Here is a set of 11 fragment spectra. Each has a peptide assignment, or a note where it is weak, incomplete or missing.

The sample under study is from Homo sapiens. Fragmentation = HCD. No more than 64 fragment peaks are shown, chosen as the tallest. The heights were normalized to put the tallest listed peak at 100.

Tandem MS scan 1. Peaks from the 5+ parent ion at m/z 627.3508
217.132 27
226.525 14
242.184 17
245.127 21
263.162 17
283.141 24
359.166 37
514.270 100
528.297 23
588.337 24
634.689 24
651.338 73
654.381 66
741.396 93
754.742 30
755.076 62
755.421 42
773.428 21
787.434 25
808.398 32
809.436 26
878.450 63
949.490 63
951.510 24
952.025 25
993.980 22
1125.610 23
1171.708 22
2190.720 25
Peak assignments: {"y4": 514.27, "y6": 741.40, "y7": 878.45, "y8": 949.49, "y10^2+": 588.34, "y17^2+": 951.51, "y17^3+": 634.69, "y20^3+": 754.74, "b2": 242.18, "b7": 773.43, "b6-18": 654.38, "b7-18": 755.42, "internal PF-28": 217.13, "internal PF": 245.13, "internal PFN": 359.17, "y20^3+ 13C": 755.08}
Candidate: KLTIESTPFNVAEGKEVLLLAHNLPQNR via the M+1 peak (prob. 90%)

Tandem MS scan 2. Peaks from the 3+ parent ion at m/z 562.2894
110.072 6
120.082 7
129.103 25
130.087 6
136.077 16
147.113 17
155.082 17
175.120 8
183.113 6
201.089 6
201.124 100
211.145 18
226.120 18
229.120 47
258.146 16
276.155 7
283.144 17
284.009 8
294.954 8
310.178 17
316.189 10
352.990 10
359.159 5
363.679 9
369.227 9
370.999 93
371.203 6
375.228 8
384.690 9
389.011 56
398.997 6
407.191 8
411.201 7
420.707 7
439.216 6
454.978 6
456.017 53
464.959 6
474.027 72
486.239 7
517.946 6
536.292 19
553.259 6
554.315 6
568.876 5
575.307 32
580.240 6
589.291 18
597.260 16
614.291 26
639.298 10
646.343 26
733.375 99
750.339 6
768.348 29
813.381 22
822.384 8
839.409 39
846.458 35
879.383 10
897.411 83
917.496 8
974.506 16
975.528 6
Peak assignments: {"y1": 147.11, "y2": 276.16, "y3": 375.23, "y5": 575.31, "y6": 646.34, "y7": 733.38, "y8": 846.46, "y9": 917.50, "y10": 974.51, "y11^2+": 536.29, "b3": 371.20, "b4": 486.24, "b5": 614.29, "b7": 768.35, "b7^2+": 384.69, "b8": 839.41, "y1-18": 129.10, "y1-17": 130.09, "y2-18": 258.15, "b2-17": 226.12, "b5-17": 597.26, "b7-18": 750.34, "b8-17": 822.38, "b8-18^2+": 411.20, "internal SAAE": 359.16}
Candidate: NKQDQPGALSAAEVEK (prob. 99%)

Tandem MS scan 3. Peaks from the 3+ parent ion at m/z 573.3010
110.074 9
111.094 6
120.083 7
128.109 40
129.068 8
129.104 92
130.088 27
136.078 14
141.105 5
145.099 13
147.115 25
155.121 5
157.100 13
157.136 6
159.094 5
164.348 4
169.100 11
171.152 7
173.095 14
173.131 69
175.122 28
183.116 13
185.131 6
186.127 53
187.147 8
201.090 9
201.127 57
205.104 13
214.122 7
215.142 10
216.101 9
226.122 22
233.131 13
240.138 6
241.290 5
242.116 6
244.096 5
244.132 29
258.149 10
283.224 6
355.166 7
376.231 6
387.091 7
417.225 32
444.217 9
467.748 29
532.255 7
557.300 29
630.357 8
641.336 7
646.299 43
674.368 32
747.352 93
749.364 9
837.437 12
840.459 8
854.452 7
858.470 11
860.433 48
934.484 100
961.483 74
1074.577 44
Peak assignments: {"y1": 175.12, "y3": 417.23, "y4": 532.26, "y5": 646.30, "y6": 747.35, "y7": 860.43, "y8": 961.48, "y9": 1074.58, "internal ITND": 444.22}
Candidate: TGN[Deamidated]KNKITITNDQNR (prob. 50%) or TGNKN[Deamidated]KITITNDQNR (prob. 40%)

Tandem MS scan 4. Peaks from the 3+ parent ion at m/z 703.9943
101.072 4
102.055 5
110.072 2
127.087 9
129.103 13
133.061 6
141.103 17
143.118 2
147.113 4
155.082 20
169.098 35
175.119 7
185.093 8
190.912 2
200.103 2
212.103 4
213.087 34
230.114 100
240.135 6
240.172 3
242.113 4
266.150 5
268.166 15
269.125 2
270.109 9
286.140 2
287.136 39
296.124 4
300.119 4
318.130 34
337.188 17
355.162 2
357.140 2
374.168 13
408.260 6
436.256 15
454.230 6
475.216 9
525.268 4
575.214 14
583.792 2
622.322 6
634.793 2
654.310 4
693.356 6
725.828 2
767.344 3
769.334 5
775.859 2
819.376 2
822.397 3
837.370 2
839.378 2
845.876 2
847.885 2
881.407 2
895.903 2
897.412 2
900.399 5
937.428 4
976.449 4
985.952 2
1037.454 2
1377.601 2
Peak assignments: {"y1": 133.06, "y2": 230.11, "y3": 287.14, "y4": 374.17, "y5": 475.22, "b2": 169.10, "b3": 266.15, "b4": 337.19, "b5": 436.26, "b7": 622.32, "b8": 693.36, "b9": 822.40, "b10": 937.43, "y2-18": 212.10, "y2-17": 213.09, "y3-18": 269.13, "y3-17": 270.11, "y4-17": 357.14, "a2": 141.10, "a5": 408.26, "internal GP-28": 127.09, "internal GP": 155.08, "internal QA": 200.10, "internal APA": 240.14, "internal SGP": 242.11, "internal PAV": 268.17, "internal VGE": 286.14, "internal PAVGE": 454.23, "internal PAVGEA": 525.27, "immonium Q": 101.07, "immonium E": 102.06}
Candidate: PAPAVGEAEDKENQQATSGPN (prob. 99%)

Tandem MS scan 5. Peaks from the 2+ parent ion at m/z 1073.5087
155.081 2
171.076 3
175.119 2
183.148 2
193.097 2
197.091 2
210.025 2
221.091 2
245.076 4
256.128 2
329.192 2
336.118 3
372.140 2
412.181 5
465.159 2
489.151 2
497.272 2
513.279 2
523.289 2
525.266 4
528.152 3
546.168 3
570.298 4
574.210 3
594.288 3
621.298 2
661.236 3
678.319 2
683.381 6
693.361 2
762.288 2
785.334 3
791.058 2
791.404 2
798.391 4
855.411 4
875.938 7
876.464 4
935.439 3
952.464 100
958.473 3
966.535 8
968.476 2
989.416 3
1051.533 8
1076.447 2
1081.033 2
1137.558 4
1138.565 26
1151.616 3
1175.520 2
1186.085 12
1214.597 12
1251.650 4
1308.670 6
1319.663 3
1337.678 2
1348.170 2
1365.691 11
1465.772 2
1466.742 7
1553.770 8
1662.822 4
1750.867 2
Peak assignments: {"y1": 175.12, "y3": 329.19, "y5": 513.28, "y6": 570.30, "y8": 798.39, "y9": 855.41, "y10": 952.46, "y11": 1051.53, "y12": 1138.57, "y13": 1251.65, "y14": 1308.67, "y15": 1365.69, "y16": 1466.74, "y17": 1553.77, "b2": 221.09, "b3": 336.12, "b4": 465.16, "y10-17": 935.44, "a2": 193.10, "internal PG": 155.08, "internal DE": 245.08}
Candidate: GYDEKSTGGISVPGPMGPSGPR (prob. 90%)

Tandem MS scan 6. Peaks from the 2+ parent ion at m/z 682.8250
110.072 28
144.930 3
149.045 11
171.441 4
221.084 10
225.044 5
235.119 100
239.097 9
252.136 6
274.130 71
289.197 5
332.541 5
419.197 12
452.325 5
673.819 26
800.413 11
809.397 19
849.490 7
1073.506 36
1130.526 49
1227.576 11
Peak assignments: {"y4": 419.20, "y7": 800.41, "y10": 1073.51, "y11": 1130.53, "y12": 1227.58, "b2": 235.12, "b3-18": 274.13, "parent-18^2+": 673.82, "immonium H": 110.07}
Candidate: HPGASDRPQPTAM (prob. 90%)

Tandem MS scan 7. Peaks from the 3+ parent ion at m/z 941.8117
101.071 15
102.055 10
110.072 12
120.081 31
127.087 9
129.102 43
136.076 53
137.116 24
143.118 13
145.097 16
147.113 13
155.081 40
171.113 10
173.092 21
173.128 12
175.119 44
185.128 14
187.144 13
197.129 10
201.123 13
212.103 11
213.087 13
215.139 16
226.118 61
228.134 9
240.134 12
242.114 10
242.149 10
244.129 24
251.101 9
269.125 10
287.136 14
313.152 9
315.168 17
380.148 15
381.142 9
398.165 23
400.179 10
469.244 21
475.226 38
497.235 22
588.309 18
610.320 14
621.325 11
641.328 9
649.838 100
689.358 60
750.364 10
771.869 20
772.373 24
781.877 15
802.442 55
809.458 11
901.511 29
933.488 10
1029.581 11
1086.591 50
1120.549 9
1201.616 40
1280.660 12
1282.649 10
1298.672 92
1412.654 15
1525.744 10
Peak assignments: {"y1": 175.12, "y4": 475.23, "y5": 588.31, "y6": 689.36, "y7": 802.44, "y8": 901.51, "y10": 1086.59, "y11": 1201.62, "y12": 1298.67, "y12^2+": 649.84, "b2": 244.13, "b3": 315.17, "b11": 1120.55, "b13": 1412.65, "b14": 1525.74, "y2-17": 287.14, "y12-18": 1280.66, "y12-17^2+": 641.33, "b2-18": 226.12, "internal VA-28": 143.12, "internal VA": 171.11, "internal SL-28": 173.13, "internal IT-28": 187.14, "internal IT-18": 197.13, "internal SL": 201.12, "internal PD": 213.09, "internal IT": 215.14, "internal QV": 228.13, "internal SY": 251.10, "internal SYE": 380.15, "internal PDGQ": 398.17, "internal PDGQV": 497.24, "internal PDGQVI": 610.32, "immonium Q": 101.07, "immonium E": 102.06, "immonium Y": 136.08}
Candidate: [Carbamyl]-TVASSSSLEKSYELPDGQVITIGNER (prob. 99%)

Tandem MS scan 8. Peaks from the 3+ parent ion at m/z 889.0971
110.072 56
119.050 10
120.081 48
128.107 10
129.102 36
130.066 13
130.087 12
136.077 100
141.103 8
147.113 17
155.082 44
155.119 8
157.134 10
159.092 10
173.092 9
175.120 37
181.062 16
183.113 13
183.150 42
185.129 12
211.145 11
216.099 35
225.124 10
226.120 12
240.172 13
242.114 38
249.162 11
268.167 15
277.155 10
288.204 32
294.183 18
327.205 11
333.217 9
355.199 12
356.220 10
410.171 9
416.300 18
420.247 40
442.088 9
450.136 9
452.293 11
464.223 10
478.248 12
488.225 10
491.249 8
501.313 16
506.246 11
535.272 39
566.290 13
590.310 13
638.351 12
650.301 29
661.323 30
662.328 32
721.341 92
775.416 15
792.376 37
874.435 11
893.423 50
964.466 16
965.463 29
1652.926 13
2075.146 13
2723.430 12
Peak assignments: {"y1": 147.11, "y3": 333.22, "y4": 420.25, "y5": 535.27, "y6": 650.30, "y7": 721.34, "y8": 792.38, "y9": 893.42, "y10": 964.47, "b3": 242.11, "b4": 355.20, "y1-18": 129.10, "y1-17": 130.09, "b7-18": 638.35, "a4": 327.21, "internal GP": 155.08, "internal IA-28": 157.13, "internal AT": 173.09, "internal PI-28": 183.15, "internal IA": 185.13, "internal PI": 211.15, "internal YL-28": 249.16, "internal GPI": 268.17, "internal YL": 277.16, "immonium F": 120.08, "immonium Y": 136.08, "y10 13C": 965.46}
Candidate: SGPITSIAFSENGYYLATAADDSSVK via the M+1 peak (prob. 90%)

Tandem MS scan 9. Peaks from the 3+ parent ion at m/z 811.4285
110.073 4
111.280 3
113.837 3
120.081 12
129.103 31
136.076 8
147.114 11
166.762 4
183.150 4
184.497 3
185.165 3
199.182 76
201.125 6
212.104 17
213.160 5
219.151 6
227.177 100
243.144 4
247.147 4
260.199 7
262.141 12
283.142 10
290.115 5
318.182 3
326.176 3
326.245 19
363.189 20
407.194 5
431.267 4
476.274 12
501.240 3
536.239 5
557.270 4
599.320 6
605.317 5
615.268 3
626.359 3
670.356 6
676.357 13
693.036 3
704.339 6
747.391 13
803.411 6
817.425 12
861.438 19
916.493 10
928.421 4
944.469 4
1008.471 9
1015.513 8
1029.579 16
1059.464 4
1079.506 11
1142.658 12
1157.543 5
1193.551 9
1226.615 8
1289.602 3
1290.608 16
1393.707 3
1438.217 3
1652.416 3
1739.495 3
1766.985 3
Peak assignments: {"y1": 147.11, "y2": 262.14, "y3": 363.19, "y4": 476.27, "y5": 605.32, "y6": 676.36, "y7": 747.39, "y8": 861.44, "y9": 1008.47, "y10": 1079.51, "y11": 1193.55, "y12": 1290.61, "b2": 227.18, "b3": 326.25, "b9": 1029.58, "b10": 1142.66, "y1-18": 129.10, "y9-64": 944.47, "y10-64": 1015.51, "y12-64": 1226.62, "a2": 199.18, "internal LV-28": 185.17, "internal PN": 212.10, "internal LV": 213.16, "internal VF-28": 219.15, "internal NK": 243.14, "internal VF": 247.15, "internal PNA": 283.14, "internal VFA": 318.18, "internal LVFA": 431.27, "immonium F": 120.08}
Candidate: LLVFANKQDLPNAM[Oxidation]NAAEITDK (prob. 99%)

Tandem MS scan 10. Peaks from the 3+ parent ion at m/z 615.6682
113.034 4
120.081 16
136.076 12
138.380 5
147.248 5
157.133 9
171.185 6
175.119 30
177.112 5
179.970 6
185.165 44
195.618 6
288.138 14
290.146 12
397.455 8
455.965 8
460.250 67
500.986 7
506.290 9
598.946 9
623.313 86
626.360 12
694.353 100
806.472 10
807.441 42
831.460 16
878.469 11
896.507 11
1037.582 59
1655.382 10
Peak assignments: {"y1": 175.12, "y2": 290.15, "y4": 460.25, "y5": 623.31, "y6": 694.35, "y7": 807.44, "y8": 878.47, "b5": 626.36, "b10": 1037.58, "immonium Y": 136.08}
Candidate: RIINEPTAAAIAYGLDR via the M+1 peak (prob. 90%)

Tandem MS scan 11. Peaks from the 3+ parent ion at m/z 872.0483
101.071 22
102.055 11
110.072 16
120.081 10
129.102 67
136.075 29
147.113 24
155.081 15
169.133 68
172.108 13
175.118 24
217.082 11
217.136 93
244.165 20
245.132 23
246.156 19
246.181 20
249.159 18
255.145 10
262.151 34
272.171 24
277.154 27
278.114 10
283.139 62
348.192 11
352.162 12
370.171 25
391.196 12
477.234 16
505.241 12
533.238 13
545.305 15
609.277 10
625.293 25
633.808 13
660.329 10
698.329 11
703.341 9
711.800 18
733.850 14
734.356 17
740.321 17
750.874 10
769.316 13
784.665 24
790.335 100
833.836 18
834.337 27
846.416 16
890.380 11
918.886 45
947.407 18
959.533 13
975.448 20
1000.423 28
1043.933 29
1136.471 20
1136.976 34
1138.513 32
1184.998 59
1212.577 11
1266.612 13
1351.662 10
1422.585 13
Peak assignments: {"y1": 175.12, "y2": 262.15, "y3": 391.20, "y5": 625.29, "y6": 740.32, "y12": 1422.59, "y12^2+": 711.80, "y13^2+": 769.32, "y14^2+": 833.84, "y15^2+": 890.38, "y16^2+": 918.89, "y17^2+": 1000.42, "y18^2+": 1043.93, "y20^2+": 1136.47, "y21^2+": 1185.00, "y21^3+": 790.34, "b2": 245.13, "a2": 217.14, "internal PGQ": 283.14, "internal PGQS": 370.17, "internal PGQSY": 533.24, "immonium Q": 101.07, "immonium E": 102.06, "immonium F": 120.08, "immonium Y": 136.08, "y14^2+ 13C": 834.34, "y20^2+ 13C": 1136.98}
Candidate: IMPGQSYGLEDGSC[Carbamidomethyl]SYKDFSESR via the M+1 peak (prob. 90%)